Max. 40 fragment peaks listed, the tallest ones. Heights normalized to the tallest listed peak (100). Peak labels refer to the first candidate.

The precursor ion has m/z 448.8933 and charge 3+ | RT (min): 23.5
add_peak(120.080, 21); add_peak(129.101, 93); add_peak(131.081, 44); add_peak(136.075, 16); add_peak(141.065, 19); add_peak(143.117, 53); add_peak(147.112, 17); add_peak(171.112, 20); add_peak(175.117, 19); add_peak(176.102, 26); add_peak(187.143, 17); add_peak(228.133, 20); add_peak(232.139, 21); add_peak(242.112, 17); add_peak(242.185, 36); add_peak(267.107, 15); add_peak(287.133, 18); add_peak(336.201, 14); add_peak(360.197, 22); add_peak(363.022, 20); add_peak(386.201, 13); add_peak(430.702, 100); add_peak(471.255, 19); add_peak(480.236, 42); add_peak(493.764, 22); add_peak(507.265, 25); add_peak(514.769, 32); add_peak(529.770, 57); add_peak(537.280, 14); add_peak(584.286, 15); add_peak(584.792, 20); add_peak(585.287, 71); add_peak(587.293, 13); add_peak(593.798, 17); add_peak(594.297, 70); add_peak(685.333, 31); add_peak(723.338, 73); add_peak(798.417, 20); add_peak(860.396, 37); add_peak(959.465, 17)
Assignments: 175.117 y1 +R, 232.139 y2 +G, 360.197 y3 +Q, 507.265 y4 +F, 594.297 y5 +S, 723.338 y6 +E, 860.396 y7 +H, 430.702 y7++, 959.465 y8 +V, 480.236 y8++, 529.770 y9++ +V, 593.798 y10++ +Q, 287.133 b2 +[+57.0215]-TQ, 386.201 b3 +V, 584.792 y10-H2O++, 585.287 y10-NH3++, 131.081 a1, 228.133 internal QV, 267.107 internal HE, 336.201 internal VVH, 120.080 immonium F
Possible peptides:
* [+57.0215]-TQVVHESFQGR (85%)
Modified residues: carbamidomethylation on the N-terminus
Elemental formula: C57H89N19O19
Calculated mass: 1343.6582 Da
Explained intensity: 60%
Backbone bonds with an ion: 10 of 10
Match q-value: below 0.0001
Protein match: Myelin-associated glycoprotein (MAG, P20916)
Protein positions: 78-88
Observed mass: 1343.658 Da
Residues the ladder does not order: none

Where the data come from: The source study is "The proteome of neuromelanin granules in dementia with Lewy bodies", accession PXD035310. Sample organism: Homo sapiens. Proteins were cut into peptides with trypsin. Mass spectrometer Orbitrap Fusion Lumos, fragmentation HCD.